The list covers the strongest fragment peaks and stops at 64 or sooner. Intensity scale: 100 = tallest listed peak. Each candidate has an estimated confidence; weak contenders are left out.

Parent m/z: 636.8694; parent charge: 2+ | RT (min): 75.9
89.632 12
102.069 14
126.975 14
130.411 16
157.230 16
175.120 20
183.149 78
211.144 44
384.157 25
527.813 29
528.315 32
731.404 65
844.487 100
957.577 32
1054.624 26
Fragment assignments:
ion	m/z
y1	175.120
internal-PI-28	183.149
internal-PI	211.144
y9^2	527.813
y9^2 M+1	528.315
y6	731.404
y7	844.487
y8	957.577
y9	1054.624
Sequence: FAPIIELLNSR
Match confidence: 0.99
Modified residues: none; Elemental formula: C59H97N15O16; Theoretical neutral mass: 1271.7238 Da; Error: +0.4 ppm; Intensity explained: 81%; Bonds covered: 5 of 10; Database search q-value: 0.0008; Neutral mass: 1271.724 Da; Stretches of unproven order: F1-A2, E6-S10

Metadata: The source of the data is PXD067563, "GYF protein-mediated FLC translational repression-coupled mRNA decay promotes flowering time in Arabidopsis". Sampled organism(s): Arabidopsis thaliana. Recorded for this sample: material: seedlings; time: 1 week old; genotype: gyf-1 complemented with pGYF1-GYF1-GFP; treatment: GFP-Trap pull-down; extract: GFP-Trap immunoprecipitate, on-bead digest. Peptides were produced with trypsin as the protease. Peptides were fragmented with HCD and the spectra were recorded on Orbitrap Eclipse.